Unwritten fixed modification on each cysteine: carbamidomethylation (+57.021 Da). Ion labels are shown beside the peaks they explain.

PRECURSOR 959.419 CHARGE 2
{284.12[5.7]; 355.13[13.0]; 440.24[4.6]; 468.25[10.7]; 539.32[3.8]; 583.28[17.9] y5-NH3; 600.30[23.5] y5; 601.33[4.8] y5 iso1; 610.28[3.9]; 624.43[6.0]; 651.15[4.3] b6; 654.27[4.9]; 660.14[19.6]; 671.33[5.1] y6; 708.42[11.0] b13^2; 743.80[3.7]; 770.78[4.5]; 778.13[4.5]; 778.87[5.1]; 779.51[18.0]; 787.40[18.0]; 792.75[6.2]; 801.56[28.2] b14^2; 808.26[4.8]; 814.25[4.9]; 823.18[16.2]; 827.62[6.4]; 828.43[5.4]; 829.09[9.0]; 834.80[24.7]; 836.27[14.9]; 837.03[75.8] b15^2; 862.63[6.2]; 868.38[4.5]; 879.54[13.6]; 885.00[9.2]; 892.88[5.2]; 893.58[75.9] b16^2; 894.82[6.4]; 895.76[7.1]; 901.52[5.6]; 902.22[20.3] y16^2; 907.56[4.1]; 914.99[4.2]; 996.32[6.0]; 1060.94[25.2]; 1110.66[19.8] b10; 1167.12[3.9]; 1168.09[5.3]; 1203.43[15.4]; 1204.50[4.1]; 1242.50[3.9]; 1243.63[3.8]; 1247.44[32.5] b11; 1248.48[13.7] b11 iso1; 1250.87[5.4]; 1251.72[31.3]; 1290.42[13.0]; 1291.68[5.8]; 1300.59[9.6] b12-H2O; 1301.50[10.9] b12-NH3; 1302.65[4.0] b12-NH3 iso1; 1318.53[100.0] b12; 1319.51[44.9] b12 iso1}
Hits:
1. DNFGCGSSREHAPWALN [99%]
Formula: C81H116N26O27S | Matched intensity: 55% | Backbone bonds with an ion: 9 of 16 | Stretches of unproven order: N2-G6, S7-E10

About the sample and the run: Source species: Schizosaccharomyces pombe OY26. Conditions of this sample: strain: oy26; material: whole cell lysate; extract: in-gel digest with AspN. Protease: Asp-N. Instrument: LTQ Orbitrap Elite, CID. The fragment scans are low resolution (about ±0.5 m/z).